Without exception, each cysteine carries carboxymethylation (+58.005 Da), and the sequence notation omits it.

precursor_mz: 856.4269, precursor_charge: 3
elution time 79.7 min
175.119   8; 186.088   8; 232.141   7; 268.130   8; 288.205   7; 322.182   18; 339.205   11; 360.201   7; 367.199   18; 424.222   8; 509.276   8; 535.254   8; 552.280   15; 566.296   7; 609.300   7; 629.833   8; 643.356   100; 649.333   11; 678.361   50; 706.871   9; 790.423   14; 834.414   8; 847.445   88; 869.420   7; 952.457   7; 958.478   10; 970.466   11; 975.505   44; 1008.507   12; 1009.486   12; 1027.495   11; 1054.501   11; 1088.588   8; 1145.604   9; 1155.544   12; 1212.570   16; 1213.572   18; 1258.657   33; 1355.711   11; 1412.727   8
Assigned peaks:
y1 +R 175.119
y2 +G 232.141
y3 +Q 360.201
y6 +P(ox)GL 643.356
y6++ 322.182
y7 +F 790.423
y8 +G 847.445
y8++ 424.222
y9 +Q 975.505
y10 +L 1088.588
y11 +G 1145.604
y12 +P(ox) 1258.657
y12++ 629.833
y13 +P 1355.711
y13++ 678.361
y14 +G 1412.727
y14++ 706.871
y20++ 1008.507
b2 +GQ 186.088
b6 552.280
b7 +G 609.300
b9 +PQ 834.414
b11 +GY 1054.501
b12 +T 1155.544
b13 +G 1212.570
y9-NH3 958.478
b6-NH3 535.254
internal P(ox)GP 268.130
internal P(ox)GPV 367.199
internal PP(ox)GLQ 509.276
internal PP(ox)GLQG 566.296
b13 isotope 1213.572
Best candidate: GQP(ox)GPVGPQGYTGPP(ox)GLQGFP(ox)GLQGR 0.70

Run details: The sample derives from Sus scrofa. Vocal fold dECM made by NaCl lysis, nuclease and isopropanol washes, then cryomilling. Lysates run as a single stacking gel band, reduced with DTT, alkylated with iodoacetic acid, trypsin digested. Nano-LC C18 3 h gradient, Orbitrap Fusion, HCD top speed. Sample details: material: vocal fold; treatment: decellularized. Digestion was done with trypsin. Instrument: Orbitrap Fusion.